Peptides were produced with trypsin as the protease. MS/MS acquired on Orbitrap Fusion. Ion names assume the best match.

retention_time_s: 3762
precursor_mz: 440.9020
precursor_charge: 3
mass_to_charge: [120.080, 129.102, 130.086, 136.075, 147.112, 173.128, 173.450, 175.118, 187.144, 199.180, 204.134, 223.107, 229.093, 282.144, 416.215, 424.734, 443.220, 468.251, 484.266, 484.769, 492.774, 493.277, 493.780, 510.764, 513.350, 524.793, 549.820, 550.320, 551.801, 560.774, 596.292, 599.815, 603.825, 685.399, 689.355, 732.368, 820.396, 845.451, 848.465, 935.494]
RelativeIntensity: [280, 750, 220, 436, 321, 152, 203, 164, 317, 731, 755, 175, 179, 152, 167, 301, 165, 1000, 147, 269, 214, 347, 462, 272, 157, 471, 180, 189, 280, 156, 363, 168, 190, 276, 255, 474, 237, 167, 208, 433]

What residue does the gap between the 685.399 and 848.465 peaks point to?
It works out to 163.066, which fits tyrosine (Y) (residue mass 163.063).

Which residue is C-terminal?
Lysine [K].

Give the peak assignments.
y1: 147.112
y2: 204.134
y4: 416.215
y6: 685.399
y7: 848.465
y7^2: 424.734
y8: 935.494
y8^2: 468.251
y9^2: 524.793
y11^2: 603.825
y1-H2O: 129.102
y1-NH3: 130.086
imm(Y): 136.075

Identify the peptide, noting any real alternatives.
NGTLSYLRPDGK
Certainty: confident

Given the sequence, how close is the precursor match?
The m/z should be 440.9017 in theory, so the error is +0.6 ppm.

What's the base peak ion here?
The signal at m/z 468.251 is annotated y8^2: the last 8 residues (SYLRPDGK), charge 2+.